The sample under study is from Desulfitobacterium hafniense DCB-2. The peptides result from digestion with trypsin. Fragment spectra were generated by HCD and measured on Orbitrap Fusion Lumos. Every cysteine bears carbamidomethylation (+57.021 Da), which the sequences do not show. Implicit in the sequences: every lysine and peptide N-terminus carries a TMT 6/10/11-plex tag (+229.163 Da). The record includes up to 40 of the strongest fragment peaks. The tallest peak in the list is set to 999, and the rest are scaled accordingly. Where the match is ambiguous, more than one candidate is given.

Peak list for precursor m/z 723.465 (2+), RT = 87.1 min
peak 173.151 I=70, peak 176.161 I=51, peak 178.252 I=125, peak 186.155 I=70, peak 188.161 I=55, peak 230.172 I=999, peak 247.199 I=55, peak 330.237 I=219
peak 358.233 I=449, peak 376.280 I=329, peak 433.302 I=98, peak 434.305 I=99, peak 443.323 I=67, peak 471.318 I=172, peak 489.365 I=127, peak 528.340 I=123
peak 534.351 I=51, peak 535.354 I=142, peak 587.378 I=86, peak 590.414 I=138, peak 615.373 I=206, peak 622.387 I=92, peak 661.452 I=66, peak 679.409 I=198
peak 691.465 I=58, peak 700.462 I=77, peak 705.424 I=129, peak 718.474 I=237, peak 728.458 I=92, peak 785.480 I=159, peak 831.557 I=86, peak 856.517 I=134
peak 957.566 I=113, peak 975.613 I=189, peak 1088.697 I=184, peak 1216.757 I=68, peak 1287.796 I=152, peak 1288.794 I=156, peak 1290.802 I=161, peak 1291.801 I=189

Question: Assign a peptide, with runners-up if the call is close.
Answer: QLGSLGATLK (99%)

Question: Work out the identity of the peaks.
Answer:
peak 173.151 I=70 ?, peak 176.161 I=51 ?, peak 178.252 I=125 ?, peak 186.155 I=70 ?, peak 188.161 I=55 ?, peak 230.172 I=999 tag ion, peak 247.199 I=55 ?, peak 330.237 I=219 a1
peak 358.233 I=449 b1, peak 376.280 I=329 y1, peak 433.302 I=98 ?, peak 434.305 I=99 ?, peak 443.323 I=67 a2, peak 471.318 I=172 b2, peak 489.365 I=127 y2, peak 528.340 I=123 b3
peak 534.351 I=51 ?, peak 535.354 I=142 ?, peak 587.378 I=86 a4, peak 590.414 I=138 y3, peak 615.373 I=206 b4, peak 622.387 I=92 ?, peak 661.452 I=66 y4, peak 679.409 I=198 ?
peak 691.465 I=58 ?, peak 700.462 I=77 y5-H2O, peak 705.424 I=129 ?, peak 718.474 I=237 y5, peak 728.458 I=92 b5, peak 785.480 I=159 b6, peak 831.557 I=86 y6, peak 856.517 I=134 b7
peak 957.566 I=113 b8, peak 975.613 I=189 y8, peak 1088.697 I=184 y9, peak 1216.757 I=68 ?, peak 1287.796 I=152 ?, peak 1288.794 I=156 ?, peak 1290.802 I=161 ?, peak 1291.801 I=189 ?

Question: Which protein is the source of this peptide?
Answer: Phosphodiester glycosidase domain-containing protein (Dhaf_4308, B8FUP3), residues 283 to 292.

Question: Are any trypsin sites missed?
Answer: The peptide contains none.

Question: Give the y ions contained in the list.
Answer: y1, y2, y3, y4, y5, y6, y8 and y9.

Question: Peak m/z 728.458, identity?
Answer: For m/z 728.458, the assignment is b5: the first 5 residues (QLGSL), charge 1+.